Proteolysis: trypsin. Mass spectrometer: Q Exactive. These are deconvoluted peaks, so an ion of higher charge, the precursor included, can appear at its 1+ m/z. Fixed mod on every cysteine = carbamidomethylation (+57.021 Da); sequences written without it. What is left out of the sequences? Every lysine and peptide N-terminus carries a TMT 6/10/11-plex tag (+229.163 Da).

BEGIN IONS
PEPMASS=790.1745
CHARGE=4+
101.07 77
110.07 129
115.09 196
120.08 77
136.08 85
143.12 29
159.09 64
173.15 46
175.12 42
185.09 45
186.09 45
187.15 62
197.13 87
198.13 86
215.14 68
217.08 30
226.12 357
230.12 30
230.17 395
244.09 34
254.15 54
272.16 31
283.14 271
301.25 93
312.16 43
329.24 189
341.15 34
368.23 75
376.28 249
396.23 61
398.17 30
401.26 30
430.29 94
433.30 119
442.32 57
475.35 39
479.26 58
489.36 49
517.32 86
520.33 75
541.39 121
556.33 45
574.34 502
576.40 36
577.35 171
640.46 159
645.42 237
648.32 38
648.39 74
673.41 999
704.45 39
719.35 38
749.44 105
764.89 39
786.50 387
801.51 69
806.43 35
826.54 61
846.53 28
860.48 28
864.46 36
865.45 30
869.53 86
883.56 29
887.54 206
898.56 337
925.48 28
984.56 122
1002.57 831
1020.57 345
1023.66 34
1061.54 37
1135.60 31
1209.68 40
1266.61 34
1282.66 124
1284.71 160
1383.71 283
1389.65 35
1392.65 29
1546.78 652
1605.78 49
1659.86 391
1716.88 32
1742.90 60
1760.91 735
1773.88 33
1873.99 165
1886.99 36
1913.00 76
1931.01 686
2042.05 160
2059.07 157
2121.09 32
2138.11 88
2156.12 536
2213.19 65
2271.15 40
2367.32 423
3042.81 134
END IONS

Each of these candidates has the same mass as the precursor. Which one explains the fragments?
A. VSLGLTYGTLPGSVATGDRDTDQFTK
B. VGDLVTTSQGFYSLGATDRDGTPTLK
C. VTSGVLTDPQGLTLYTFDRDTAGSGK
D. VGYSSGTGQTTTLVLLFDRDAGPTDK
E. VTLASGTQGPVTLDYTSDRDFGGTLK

VTSGVLTDPQGLTLYTFDRDTAGSGK (C). Totals of matched b and y ions: 3 for A, 6 for B, 28 for C, 2 for D and 5 for E.

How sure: 0.99
Peak annotations: 101.07 -> immonium Q, 120.08 -> immonium F, 136.08 -> immonium Y, 186.09 -> internal-QG, 187.15 -> internal-LT-CO, 197.13 -> internal-LT-H2O, 198.13 -> internal-PQ-CO, 215.14 -> internal-LT, 217.08 -> internal-TD, 226.12 -> internal-PQ, 230.12 -> internal-TAG, 230.17 -> cleaved tag, 254.15 -> internal-GLT-H2O, 272.16 -> internal-GLT, 283.14 -> internal-PQG, 301.25 -> a1, 329.24 -> b1, 341.15 -> internal-DPQ, 376.28 -> y1, 396.23 -> internal-PQGL, 398.17 -> internal-DPQG, 430.29 -> b2, 433.30 -> y2, 517.32 -> b3, 520.33 -> y3, 556.33 -> b4-H2O, 574.34 -> b4, 577.35 -> y4, 645.42 -> a5, 648.39 -> y5, 673.41 -> b5, 749.44 -> y6, 764.89 -> y12-H2O++, 786.50 -> b6, 864.46 -> y7, 869.53 -> b7-H2O, 887.54 -> b7, 984.56 -> b8-H2O, 1002.57 -> b8, 1020.57 -> y8, 1135.60 -> y9, 1209.68 -> b10-H2O, 1282.66 -> y10, 1284.71 -> b11, 1383.71 -> y11, 1546.78 -> y12, 1659.86 -> y13, 1742.90 -> y14-H2O, 1760.91 -> y14, 1873.99 -> y15, 1913.00 -> y16-H2O, 1931.01 -> y16, 2042.05 -> y17-NH3, 2059.07 -> y17, 2121.09 -> b18-NH3, 2156.12 -> y18, 2271.15 -> y19